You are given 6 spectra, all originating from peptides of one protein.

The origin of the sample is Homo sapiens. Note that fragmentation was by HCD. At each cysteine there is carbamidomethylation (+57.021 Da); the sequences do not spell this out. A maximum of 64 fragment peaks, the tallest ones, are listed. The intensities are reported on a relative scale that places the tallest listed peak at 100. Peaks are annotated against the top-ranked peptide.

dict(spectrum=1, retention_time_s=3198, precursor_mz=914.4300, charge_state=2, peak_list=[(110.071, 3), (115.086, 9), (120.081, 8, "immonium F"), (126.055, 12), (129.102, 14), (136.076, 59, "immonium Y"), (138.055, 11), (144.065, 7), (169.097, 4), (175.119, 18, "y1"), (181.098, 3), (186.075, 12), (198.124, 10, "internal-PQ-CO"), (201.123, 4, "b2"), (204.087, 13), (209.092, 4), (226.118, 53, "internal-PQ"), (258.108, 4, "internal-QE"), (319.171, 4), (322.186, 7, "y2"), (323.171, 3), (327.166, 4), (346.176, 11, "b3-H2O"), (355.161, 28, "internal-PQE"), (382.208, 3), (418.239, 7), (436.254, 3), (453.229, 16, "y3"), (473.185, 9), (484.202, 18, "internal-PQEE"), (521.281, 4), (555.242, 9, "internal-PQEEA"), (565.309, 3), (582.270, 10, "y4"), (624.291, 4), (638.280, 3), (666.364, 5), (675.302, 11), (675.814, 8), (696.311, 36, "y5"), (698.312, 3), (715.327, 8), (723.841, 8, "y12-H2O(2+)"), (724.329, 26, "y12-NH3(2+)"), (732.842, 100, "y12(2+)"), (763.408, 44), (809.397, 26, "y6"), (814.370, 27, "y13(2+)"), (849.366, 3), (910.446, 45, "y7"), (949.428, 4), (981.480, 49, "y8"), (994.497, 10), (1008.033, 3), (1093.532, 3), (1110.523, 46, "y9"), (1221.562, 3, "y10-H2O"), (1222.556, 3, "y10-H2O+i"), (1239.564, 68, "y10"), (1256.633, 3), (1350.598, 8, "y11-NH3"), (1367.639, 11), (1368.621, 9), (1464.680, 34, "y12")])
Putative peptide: LSYPQEEATLNEMFR [secure]

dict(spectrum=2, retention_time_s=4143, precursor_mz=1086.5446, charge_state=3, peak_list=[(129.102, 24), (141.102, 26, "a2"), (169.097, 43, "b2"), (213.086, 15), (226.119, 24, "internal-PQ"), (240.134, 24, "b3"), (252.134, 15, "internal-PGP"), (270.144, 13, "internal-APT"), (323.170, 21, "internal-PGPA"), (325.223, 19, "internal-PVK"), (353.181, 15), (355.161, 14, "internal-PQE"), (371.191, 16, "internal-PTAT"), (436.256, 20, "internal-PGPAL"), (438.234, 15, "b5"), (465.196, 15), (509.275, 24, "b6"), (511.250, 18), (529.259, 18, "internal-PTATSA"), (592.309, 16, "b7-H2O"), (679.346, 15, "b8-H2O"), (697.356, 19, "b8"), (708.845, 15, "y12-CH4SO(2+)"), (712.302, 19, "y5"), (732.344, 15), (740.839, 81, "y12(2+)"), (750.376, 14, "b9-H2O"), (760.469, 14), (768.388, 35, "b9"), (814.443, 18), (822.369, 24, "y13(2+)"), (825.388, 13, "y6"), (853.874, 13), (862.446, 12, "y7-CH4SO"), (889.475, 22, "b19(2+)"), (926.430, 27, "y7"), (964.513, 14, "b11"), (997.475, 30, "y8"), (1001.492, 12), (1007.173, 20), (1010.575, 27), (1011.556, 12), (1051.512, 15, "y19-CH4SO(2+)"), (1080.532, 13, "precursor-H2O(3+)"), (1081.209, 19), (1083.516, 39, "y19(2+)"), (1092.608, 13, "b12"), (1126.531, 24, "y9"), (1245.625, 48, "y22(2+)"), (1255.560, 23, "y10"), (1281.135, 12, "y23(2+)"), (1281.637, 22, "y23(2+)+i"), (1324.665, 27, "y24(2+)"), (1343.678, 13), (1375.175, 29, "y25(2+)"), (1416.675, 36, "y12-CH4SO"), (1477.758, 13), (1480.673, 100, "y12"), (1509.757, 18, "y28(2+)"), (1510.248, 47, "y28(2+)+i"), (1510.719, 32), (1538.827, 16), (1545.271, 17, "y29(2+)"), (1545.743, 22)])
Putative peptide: APAPTATSAPVKPGPALSYPQEEATLNEM(+15.99)FR [secure]

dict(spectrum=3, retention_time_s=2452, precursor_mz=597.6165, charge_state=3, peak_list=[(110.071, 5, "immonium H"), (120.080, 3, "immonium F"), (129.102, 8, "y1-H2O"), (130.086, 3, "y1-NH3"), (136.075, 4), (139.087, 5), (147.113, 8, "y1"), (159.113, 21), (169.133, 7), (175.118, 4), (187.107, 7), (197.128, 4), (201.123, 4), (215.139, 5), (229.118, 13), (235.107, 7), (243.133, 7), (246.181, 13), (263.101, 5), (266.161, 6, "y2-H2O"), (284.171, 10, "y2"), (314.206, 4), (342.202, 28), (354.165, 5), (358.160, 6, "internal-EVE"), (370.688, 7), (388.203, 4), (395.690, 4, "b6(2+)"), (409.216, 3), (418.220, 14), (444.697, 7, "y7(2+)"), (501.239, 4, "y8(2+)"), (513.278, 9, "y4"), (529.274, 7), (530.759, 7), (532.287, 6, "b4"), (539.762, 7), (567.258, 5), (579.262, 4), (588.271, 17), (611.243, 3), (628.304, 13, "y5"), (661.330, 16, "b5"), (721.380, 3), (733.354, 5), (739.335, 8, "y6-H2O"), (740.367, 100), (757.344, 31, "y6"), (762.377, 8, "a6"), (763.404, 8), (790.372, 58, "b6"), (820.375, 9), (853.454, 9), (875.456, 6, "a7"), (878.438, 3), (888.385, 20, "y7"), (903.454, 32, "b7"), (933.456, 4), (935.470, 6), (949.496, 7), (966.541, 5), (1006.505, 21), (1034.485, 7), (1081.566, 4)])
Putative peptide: FREVEELMEDTQHK [secure]

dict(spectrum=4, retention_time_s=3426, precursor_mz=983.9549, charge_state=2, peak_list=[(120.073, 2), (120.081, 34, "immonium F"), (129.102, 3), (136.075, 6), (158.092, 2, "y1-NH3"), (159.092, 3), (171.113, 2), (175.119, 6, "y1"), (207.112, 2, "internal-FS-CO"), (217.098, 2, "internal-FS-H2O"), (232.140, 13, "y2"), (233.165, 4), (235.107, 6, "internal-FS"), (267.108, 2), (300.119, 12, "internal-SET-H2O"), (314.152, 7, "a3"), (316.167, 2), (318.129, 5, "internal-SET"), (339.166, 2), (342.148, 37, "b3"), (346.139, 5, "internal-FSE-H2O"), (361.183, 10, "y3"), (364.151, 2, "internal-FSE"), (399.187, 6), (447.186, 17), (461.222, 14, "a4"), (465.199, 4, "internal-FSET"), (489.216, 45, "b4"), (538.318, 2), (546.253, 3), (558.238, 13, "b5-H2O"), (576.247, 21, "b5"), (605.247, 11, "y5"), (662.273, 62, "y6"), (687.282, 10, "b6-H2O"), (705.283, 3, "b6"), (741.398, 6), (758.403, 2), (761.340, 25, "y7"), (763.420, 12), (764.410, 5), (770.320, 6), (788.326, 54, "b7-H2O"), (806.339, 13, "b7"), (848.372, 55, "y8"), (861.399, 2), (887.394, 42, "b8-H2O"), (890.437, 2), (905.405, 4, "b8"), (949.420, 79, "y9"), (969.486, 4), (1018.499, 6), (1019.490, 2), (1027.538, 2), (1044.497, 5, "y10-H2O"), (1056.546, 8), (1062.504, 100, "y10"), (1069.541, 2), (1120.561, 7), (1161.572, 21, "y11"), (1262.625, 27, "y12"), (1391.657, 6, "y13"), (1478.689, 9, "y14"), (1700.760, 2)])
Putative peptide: (-17.03)-QMVFSETVITSVGDEEGR [secure]

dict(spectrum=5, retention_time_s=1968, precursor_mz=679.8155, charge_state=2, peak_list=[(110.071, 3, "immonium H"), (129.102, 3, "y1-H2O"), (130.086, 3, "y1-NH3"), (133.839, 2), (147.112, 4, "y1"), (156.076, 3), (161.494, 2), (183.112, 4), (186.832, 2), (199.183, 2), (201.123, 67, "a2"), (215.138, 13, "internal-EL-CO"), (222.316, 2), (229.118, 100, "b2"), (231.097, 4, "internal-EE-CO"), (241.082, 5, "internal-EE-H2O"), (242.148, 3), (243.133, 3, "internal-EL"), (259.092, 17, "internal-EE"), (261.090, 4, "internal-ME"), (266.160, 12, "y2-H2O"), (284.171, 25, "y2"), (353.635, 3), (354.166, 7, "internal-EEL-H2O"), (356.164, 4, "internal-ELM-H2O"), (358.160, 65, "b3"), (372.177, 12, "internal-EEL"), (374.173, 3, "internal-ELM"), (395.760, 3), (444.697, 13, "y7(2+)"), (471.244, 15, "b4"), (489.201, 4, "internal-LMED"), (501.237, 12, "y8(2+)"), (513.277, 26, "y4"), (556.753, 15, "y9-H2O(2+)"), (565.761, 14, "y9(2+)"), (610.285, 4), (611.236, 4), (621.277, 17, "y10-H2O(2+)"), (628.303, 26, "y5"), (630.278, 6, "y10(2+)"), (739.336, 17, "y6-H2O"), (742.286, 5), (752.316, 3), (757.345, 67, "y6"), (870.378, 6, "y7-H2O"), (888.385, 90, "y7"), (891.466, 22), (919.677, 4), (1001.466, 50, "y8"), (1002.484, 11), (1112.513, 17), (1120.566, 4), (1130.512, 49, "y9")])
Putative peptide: VEELMEDTQHK [secure]

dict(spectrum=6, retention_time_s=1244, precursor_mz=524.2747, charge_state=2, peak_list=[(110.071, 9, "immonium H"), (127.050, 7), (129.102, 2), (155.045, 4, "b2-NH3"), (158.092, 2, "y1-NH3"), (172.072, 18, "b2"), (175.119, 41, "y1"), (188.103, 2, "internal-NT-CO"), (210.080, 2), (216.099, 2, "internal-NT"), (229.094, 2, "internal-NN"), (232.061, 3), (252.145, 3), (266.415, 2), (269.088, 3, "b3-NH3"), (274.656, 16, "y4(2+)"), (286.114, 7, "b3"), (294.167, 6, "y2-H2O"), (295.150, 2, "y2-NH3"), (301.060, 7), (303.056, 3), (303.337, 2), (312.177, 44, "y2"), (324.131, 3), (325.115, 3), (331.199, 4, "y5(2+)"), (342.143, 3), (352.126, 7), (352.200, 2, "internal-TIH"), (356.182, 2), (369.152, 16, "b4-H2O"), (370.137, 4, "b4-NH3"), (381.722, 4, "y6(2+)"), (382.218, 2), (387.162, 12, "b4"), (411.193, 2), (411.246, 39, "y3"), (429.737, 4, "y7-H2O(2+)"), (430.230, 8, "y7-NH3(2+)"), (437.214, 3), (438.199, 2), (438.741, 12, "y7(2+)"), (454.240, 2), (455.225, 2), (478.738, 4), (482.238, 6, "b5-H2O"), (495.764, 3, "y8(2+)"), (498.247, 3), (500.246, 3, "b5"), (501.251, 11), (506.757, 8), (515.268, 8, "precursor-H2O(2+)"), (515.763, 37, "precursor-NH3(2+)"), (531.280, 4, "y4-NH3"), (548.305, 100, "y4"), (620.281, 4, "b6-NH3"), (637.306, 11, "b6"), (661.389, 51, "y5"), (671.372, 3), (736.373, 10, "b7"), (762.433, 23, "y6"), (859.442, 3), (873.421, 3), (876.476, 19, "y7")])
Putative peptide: GNNTIHVHR [secure]

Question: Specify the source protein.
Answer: Dickkopf-related protein 3 (DKK3, Q9UBP4).

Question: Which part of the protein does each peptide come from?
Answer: APAPTATSAPVKPGPALSYPQEEATLNEMFR (22-52), LSYPQEEATLNEMFR (38-52), FREVEELMEDTQHK (51-64), VEELMEDTQHK (54-64), GNNTIHVHR (105-113), QMVFSETVITSVGDEEGR (125-142).

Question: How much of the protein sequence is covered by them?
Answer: Of the 350 residues in the protein, the peptides cover 70, or 20%.